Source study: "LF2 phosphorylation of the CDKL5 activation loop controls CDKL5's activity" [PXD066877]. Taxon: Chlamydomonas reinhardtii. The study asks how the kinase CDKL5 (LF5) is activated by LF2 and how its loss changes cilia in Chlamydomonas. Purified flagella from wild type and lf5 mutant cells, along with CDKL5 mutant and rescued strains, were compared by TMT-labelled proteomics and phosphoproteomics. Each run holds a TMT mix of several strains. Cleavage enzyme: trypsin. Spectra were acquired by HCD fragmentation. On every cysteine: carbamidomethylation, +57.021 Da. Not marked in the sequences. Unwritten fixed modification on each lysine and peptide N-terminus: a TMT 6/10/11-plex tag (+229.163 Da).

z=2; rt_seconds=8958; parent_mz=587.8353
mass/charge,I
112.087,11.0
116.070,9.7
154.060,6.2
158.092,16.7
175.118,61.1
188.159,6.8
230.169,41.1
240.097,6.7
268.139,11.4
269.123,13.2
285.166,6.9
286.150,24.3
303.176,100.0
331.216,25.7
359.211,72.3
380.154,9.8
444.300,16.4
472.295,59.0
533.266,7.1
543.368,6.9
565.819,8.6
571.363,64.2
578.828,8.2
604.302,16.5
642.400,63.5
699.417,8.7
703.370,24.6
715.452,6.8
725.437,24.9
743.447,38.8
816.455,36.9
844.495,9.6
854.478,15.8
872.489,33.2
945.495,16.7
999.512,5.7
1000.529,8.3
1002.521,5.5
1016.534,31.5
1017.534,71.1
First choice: EIVATEQR - 0.99
Chemical formula: C47[13C]4H88N13[15N]O17; Precursor error: +0.3 ppm; Cleavages seen: 7 of 7; From protein: Flagellar-associated protein 172 (FAP172, A0A0A1GYE8); Residues: 775-782; Measured neutral mass: 1173.656 Da; Residues the ladder does not order: none
Peaks accounted for: 112.087 (imm. R-NH3) | 158.092 (y1-NH3) | 175.118 (y1) | 230.169 (whole tag) | 285.166 (y2-H2O) | 286.150 (y2-NH3) | 303.176 (y2) | 331.216 (a1) | 359.211 (b1) | 444.300 (a2) | 472.295 (b2) | 533.266 (y4) | 543.368 (a3) | 571.363 (b3) | 578.828 (prec-H2O++) | 604.302 (y5) | 642.400 (b4) | 703.370 (y6) | 715.452 (a5) | 725.437 (b5-H2O) | 743.447 (b5) | 816.455 (y7) | 844.495 (a6) | 854.478 (b6-H2O) | 872.489 (b6)